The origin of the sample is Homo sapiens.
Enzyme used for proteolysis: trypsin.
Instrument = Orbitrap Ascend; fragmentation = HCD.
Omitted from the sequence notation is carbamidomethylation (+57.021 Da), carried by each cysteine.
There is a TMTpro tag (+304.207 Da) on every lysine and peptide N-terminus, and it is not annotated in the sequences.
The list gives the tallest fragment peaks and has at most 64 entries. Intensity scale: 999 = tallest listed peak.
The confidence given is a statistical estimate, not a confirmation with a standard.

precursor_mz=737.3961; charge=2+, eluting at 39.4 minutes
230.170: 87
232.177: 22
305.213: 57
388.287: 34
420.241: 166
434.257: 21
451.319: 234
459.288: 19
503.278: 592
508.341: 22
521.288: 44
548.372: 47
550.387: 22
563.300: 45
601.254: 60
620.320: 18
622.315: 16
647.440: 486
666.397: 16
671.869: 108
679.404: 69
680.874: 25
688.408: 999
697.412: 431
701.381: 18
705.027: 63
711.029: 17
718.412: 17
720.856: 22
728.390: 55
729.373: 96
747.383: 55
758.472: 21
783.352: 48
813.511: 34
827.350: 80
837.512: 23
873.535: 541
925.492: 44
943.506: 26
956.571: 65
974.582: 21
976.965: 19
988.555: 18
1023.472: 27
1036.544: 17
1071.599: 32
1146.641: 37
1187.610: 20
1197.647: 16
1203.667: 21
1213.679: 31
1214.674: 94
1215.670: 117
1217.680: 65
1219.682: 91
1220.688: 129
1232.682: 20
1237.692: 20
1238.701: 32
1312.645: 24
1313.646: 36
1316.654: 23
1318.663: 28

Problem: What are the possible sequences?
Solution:
  DT(+79.97)PEPVK | confident, 99%

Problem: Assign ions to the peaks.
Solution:
parent-H3PO4++ 688.41
b2-H3PO4 503.28
y5 873.54
y3 647.44
y1 451.32
b1 420.24
b4-H3PO4 729.37
b4 827.35
y6-H3PO4 956.57
b2 601.25
whole tag 305.21
parent-H2O++ 728.39
b6-H3PO4 925.49
b6 1023.47
y2 550.39
y4-H2O 758.47
y6-H2O 1036.54

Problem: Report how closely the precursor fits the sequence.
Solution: With a calculated m/z of 737.3959, the error comes to +0.2 ppm.

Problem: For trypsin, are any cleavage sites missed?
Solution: None present.

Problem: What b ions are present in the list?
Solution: b1, b2, b4 and b6.

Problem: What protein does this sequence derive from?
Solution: YLP motif-containing protein 1 (YLPM1, P49750), residues 325 to 331.